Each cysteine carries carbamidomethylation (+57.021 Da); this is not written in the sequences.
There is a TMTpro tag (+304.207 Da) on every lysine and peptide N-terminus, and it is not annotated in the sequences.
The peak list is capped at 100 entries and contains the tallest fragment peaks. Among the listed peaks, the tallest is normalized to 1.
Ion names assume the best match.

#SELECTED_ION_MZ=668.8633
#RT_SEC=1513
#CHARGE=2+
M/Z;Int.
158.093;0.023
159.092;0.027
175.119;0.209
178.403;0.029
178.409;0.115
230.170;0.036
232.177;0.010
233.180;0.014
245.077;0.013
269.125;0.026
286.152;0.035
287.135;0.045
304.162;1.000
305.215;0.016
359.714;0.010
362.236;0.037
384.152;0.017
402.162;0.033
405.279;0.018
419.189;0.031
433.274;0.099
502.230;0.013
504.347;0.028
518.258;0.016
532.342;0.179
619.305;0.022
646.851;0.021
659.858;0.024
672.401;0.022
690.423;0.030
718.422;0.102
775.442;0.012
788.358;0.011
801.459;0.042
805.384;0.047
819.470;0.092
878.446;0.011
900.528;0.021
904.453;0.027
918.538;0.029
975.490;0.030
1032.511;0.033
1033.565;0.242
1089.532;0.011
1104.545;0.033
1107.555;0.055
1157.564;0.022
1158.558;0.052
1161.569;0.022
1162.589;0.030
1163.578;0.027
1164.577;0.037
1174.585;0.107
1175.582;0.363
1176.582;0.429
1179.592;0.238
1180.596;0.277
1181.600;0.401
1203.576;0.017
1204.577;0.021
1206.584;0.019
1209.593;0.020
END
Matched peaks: y1 at 175.12, y2 at 304.16, y3 at 419.19, y4 at 518.26, y5 at 619.31, y6 at 805.38, y7 at 904.45, y8 at 975.49, b1 at 362.24, b2 at 433.27, b3 at 532.34, b4 at 718.42, b5 at 819.47, b6 at 918.54, b7 at 1033.57, y1-NH3 at 158.09, y2-H2O at 286.15, y2-NH3 at 287.14, y3-NH3 at 402.16, y6-NH3 at 788.36, b5-H2O at 801.46, b6-H2O at 900.53, a2 at 405.28, a3 at 504.35, a4 at 690.42, parent-H2O++ at 659.86, DE internal at 245.08, WTVD internal at 502.23, immonium W at 159.09, tag ion at 305.22
Top candidate: GAVWTVDER (99%)
Formula: C53[13C]7H94N14[15N]2O18
Calculated mass: 1335.7108 Da
Mass error: +1.0 ppm
Protein: Forkhead box protein P4 (FOXP4, Q8IVH2)
Protein positions: 533-541
Measured neutral mass: 1335.712 Da
Residues whose order the peaks leave open: none

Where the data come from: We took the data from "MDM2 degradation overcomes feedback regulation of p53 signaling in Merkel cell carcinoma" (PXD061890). Species: Homo sapiens. The proteins underwent trypsin digestion. Instrument: Orbitrap Fusion Lumos, HCD.